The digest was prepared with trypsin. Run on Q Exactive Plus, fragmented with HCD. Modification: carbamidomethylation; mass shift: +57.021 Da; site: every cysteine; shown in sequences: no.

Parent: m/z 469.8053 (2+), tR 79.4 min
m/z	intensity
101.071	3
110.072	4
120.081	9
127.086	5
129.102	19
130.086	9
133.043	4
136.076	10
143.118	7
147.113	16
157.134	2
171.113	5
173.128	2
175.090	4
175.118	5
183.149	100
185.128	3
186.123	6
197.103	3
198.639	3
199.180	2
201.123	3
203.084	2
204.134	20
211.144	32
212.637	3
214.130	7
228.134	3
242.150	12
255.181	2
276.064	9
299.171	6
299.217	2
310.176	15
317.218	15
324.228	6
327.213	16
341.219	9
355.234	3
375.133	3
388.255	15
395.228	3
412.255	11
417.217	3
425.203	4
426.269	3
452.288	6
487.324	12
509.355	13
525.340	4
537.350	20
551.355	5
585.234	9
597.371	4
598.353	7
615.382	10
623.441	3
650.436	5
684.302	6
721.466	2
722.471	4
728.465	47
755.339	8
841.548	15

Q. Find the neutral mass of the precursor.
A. 937.596 Da, obtained as 2 × (m/z − 1.00728).

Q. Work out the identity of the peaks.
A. imm. Q (101.07), y1-H2O (129.10), y1-NH3 (130.09), internal VA-CO (143.12), y1 (147.11), internal AL-CO (157.13), internal VA (171.11), a2 (183.15), internal AL (185.13), y2-H2O (186.12), y2 (204.13), b2 (211.14), internal QV (228.13), internal LQ (242.15), internal QVA (299.17), y3 (317.22), b3 (324.23), internal LQV (341.22), internal ILQ (355.23), y4 (388.26), internal LQVA (412.26), b4 (452.29), y5 (487.32), b5 (551.36), y6-NH3 (598.35), y6 (615.38), y7 (728.47), y8 (841.55)

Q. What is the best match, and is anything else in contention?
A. {"PILQVALGK": "very strong, 99%"}

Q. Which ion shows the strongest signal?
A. m/z 183.149 represents a2, namely the first 2 residues (PI), charge 1+, minus CO.